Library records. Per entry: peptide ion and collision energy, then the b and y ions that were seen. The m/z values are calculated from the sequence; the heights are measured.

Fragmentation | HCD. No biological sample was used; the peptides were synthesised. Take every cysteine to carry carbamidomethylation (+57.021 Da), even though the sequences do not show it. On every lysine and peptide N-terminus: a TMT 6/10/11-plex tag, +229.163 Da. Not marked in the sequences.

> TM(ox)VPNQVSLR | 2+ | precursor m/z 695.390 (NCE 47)
    (175.119,100) [y1+]
    (288.203,19) [y2+]
    (331.218,57) [b1+]
    (375.235,16) [y3+]
    (474.303,11) [y4+]
    (478.253,25) [b2+]
    (577.322,22) [b3+]
    (602.362,8) [y5+]
    (716.405,6) [y6+]
    (788.417,4) [b5+]
    (813.458,39) [y7+]
    (912.526,11) [y8+]
    (916.476,2) [b6+]

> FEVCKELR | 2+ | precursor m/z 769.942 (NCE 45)
    (175.119,85) [y1+]
    (288.203,71) [y2+]
    (377.239,42) [b1+]
    (417.246,8) [y3+]
    (506.281,100) [b2+]
    (561.823,4) [b5++]
    (605.350,36) [b3+]
    (626.344,6) [b6++]
    (682.886,2) [b7++]
    (765.380,20) [b4+]
    (774.503,8) [y4+]
    (934.534,8) [y5+]
    (1033.603,17) [y6+]
    (1162.645,13) [y7+]
    (1251.681,2) [b6+]

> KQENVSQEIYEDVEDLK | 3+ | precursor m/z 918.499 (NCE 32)
    (358.247,1) [b2++]
    (376.276,17) [y1+]
    (422.768,5) [b3++]
    (479.790,9) [b4++]
    (489.360,25) [y2+]
    (529.324,13) [b5++]
    (572.840,11) [b6++]
    (587.428,2) [b1+]
    (604.387,15) [y3+]
    (636.869,21) [b7++]
    (701.391,100) [b8++]
    (733.429,26) [y4+]
    (757.933,58) [b9++]
    (832.498,15) [y5+]
    (839.464,22) [b10++]
    (844.529,1) [b3+]
    (903.986,17) [b11++]
    (947.525,18) [y6+]
    (958.572,3) [b4+]
    (961.499,35) [b12++]
    (1011.033,8) [b13++]
    (1057.641,4) [b5+]
    (1075.555,5) [b14++]
    (1076.567,18) [y7+]
    (1133.068,9) [b15++]
    (1144.673,3) [b6+]
    (1189.610,2) [b16++]
    (1239.631,23) [y8+]
    (1272.731,2) [b7+]
    (1352.715,5) [y9+]
    (1401.774,4) [b8+]
    (1481.757,3) [y10+]
    (1514.858,2) [b9+]
    (1677.921,1) [b10+]
    (1696.848,2) [y12+]

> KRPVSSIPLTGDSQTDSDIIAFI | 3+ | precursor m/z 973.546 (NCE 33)
    (132.102,1) [y1+]
    (279.170,25) [y2+]
    (350.207,2) [y3+]
    (557.361,4) [b6++]
    (613.903,34) [b7++]
    (718.971,19) [b9++]
    (769.495,17) [b10++]
    (798.006,6) [b11++]
    (855.519,33) [b12++]
    (899.035,10) [b13++]
    (963.065,24) [b14++]
    (1013.589,6) [b15++]
    (1071.102,18) [b16++]
    (1114.618,4) [b17++]
    (1172.131,100) [b18++]
    (1226.798,4) [b7+]
    (1228.673,33) [b19++]
    (1285.215,14) [b20++]
    (1320.734,16) [b21++]

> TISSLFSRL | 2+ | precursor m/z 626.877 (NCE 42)
    (132.102,7) [y1+]
    (288.203,14) [y2+]
    (331.218,100) [b1+]
    (375.235,15) [y3+]
    (444.302,35) [b2+]
    (522.303,16) [y4+]
    (531.334,39) [b3+]
    (561.329,45) [b8++]
    (635.388,8) [y5+]
    (722.420,11) [y6+]
    (731.450,87) [b5+]
    (809.452,40) [y7+]
    (878.518,25) [b6+]
    (922.536,22) [y8+]
    (965.551,16) [b7+]

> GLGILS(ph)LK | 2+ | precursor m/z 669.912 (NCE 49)
    (287.192,74) [b1+]
    (376.276,48) [y1+]
    (400.276,40) [b2+]
    (457.297,100) [b3+]
    (489.360,17) [y2+]
    (570.381,43) [b4+]
    (683.465,15) [b5+]

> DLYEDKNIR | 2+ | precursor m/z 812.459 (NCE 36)
    (175.119,44) [y1+]
    (288.203,9) [y2+]
    (345.197,72) [b1+]
    (380.256,52) [y4++]
    (402.246,7) [y3+]
    (437.769,9) [y5++]
    (458.281,30) [b2+]
    (583.822,5) [y7++]
    (611.840,4) [b6++]
    (621.345,22) [b3+]
    (640.364,90) [y8++]
    (668.861,20) [b7++]
    (725.403,21) [b8++]
    (750.387,22) [b4+]
    (759.504,100) [y4+]
    (865.414,89) [b5+]
    (874.531,23) [y5+]
    (1003.573,16) [y6+]
    (1166.637,27) [y7+]
    (1222.672,5) [b6+]
    (1279.721,47) [y8+]
    (1336.715,15) [b7+]
    (1449.799,29) [b8+]

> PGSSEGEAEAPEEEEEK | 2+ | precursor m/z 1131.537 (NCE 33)
    (327.223,2) [b1+]
    (376.276,60) [y1+]
    (384.244,13) [b2+]
    (471.276,21) [b3+]
    (505.318,39) [y2+]
    (558.308,19) [b4+]
    (634.361,35) [y3+]
    (687.351,39) [b5+]
    (744.373,17) [b6+]
    (763.404,27) [y4+]
    (873.415,57) [b7+]
    (892.446,23) [y5+]
    (944.452,36) [b8+]
    (1021.489,5) [y6+]
    (1073.495,94) [b9+]
    (1118.542,100) [y7+]
    (1144.532,75) [b10+]
    (1189.579,53) [y8+]
    (1241.585,3) [b11+]
    (1318.621,15) [y9+]
    (1370.627,14) [b12+]
    (1389.658,25) [y10+]
    (1499.670,10) [b13+]
    (1518.701,4) [y11+]
    (1575.722,17) [y12+]
    (1628.713,8) [b14+]
    (1704.765,3) [y13+]
    (1757.755,5) [b15+]
    (1791.797,5) [y14+]
    (1878.829,3) [y15+]
    (1886.798,6) [b16+]